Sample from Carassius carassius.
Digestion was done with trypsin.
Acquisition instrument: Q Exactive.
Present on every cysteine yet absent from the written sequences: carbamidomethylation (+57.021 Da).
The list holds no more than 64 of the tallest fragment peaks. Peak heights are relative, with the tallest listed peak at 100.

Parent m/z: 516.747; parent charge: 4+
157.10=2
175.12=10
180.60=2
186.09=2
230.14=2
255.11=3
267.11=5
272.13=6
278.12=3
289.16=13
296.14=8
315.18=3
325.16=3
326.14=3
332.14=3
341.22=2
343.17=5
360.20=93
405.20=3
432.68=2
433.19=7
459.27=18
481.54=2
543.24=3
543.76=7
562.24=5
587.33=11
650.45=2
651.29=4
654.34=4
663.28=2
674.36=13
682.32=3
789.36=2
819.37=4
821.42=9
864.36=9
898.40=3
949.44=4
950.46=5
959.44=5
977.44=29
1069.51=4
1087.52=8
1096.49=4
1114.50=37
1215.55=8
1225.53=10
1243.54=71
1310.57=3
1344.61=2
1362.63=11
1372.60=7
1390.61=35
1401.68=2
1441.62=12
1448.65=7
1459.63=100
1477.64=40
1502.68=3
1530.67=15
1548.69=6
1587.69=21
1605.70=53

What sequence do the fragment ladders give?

With a charge of 4+, the precursor at m/z 516.747 amounts to 2062.959 Da as a neutral molecule.

From a start of water plus a proton (19.018), the y ions read from the C-terminal end:
y1 175.12: +156.10 = R
y2 289.16: +114.04 = N
y3 360.20: +71.04 = A
y4 459.27: +99.07 = V
y 587.33: +128.06 = tentatively Q, or A + G, order unknown
y 674.36: +87.03 = S
y 821.42: +147.06 = F
y 950.46: +129.04 = E
y 1087.52: +137.06 = H
y 1401.68: +314.16 = tentatively K + W, order unknown
Subtracting the last y ion from MH+: 662.29 = an open gap

Starting from a proton (1.007), the b series reads from the N-terminus:
b 296.14: +295.13 = an open gap
b 433.19: +137.05 = H
b 562.24: +129.05 = E
b 663.28: +101.04 = T
b 864.36: +201.08 = tentatively N + S, order unknown
b 977.44: +113.08 = L/I
b 1114.50: +137.06 = H
b 1243.54: +129.04 = E
b 1390.61: +147.07 = F
b 1477.64: +87.03 = S
b 1548.69: +71.05 = A
b 1605.70: +57.01 = G

Together the steps give [gap 295.13]HET[gap 201.08]LHEFSAGVANR, with each open stretch written as its mass. Mass does not tell L from I, so L stands for either.

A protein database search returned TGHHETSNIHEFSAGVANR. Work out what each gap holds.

- TGH: calculated 295.128, observed 295.13
- SN: calculated 201.075, observed 201.08
Calculated mass 2062.957 Da; observed 2062.959 Da.

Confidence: 0.99
Labelled peaks: [(157.10, "internal-GV"), (175.12, "y1"), (180.60, "y3++"), (186.09, "internal-AN"), (230.14, "y4++"), (267.11, "internal-HE"), (272.13, "y2-NH3"), (278.12, "b3-H2O"), (289.16, "y2"), (296.14, "b3"), (332.14, "b6++"), (343.17, "y3-NH3"), (360.20, "y3"), (405.20, "a4"), (432.68, "b8++"), (433.19, "b4"), (459.27, "y4"), (562.24, "b5"), (587.33, "y6"), (663.28, "b6"), (674.36, "y7"), (821.42, "y8"), (864.36, "b8"), (949.44, "a9"), (950.46, "y9"), (959.44, "b9-H2O"), (977.44, "b9"), (1069.51, "y10-H2O"), (1087.52, "y10"), (1096.49, "b10-H2O"), (1114.50, "b10"), (1215.55, "a11"), (1225.53, "b11-H2O"), (1243.54, "b11"), (1372.60, "b12-H2O"), (1390.61, "b12"), (1401.68, "y13"), (1459.63, "b13-H2O"), (1477.64, "b13"), (1530.67, "b14-H2O"), (1548.69, "b14"), (1587.69, "b15-H2O"), (1605.70, "b15")]